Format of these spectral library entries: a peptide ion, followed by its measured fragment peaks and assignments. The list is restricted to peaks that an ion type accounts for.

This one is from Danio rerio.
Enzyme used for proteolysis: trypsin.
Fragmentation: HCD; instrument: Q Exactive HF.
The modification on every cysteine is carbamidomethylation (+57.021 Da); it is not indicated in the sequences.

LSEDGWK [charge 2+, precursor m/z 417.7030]
129.103 999 y1-H2O
130.087 183 y1-NH3
147.113 281 y1
159.092 110 imm(W)
173.129 253 a2
201.124 707 b2
333.192 73 y2
390.215 247 y3
505.246 140 y4
634.282 259 y5
721.315 909 y6
Match confidence: confident

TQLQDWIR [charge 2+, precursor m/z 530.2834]
175.119 999 y1
230.114 599 b2
271.177 356 y2-NH3
288.204 504 y2
343.199 230 b3
717.368 188 y5
830.456 502 y6
Match confidence: probable

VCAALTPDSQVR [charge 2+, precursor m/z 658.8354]
175.119 999 y1
260.107 318 b2
331.144 447 b3
383.230 329 int(ALTP)
489.281 439 y4
701.359 652 y6
802.403 677 y7
915.494 514 y8
986.528 427 y9
1057.563 667 y10
Match confidence: confident